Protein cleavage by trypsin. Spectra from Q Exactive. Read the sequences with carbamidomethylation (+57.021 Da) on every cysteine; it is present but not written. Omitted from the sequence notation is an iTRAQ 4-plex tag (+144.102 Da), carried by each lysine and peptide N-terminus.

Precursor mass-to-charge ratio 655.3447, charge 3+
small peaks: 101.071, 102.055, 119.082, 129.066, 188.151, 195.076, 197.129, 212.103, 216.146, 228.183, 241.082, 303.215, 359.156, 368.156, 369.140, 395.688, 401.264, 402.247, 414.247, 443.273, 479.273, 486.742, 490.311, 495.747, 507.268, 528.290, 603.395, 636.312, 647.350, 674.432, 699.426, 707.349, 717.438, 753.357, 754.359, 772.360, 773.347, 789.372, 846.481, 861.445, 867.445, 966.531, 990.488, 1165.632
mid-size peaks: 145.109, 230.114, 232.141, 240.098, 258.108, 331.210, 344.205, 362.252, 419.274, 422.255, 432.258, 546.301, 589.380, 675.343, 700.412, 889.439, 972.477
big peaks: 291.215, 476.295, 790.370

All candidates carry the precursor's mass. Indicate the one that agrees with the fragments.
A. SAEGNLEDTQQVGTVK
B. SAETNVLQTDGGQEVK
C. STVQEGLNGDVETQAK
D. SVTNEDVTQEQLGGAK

Answer: D
b and y ions with a match: 2 for A, 2 for B, 5 for C and 15 for D.

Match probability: 0.99
Ions assigned:
immonium Q 101.071
immonium E 102.055
int(GA) 129.066
tag ion 145.109
int(TQ-H2O) 212.103
int(TQ) 230.114
b1 232.141
int(QE-H2O) 240.098
int(QE) 258.108
y1 291.215
a2 303.215
b2 331.210
int(TQE) 359.156
y2 362.252
y3-H2O 401.264
y3-NH3 402.247
b3-H2O 414.247
y3 419.274
b3 432.258
y4 476.295
b4-H2O 528.290
b4 546.301
y5 589.380
a5 647.350
b5 675.343
y6-NH3 700.412
y6 717.438
b6-H2O 772.360
b6-NH3 773.347
b6 790.370
y7 846.481
a7 861.445
b7 889.439
b8-H2O 972.477
b8 990.488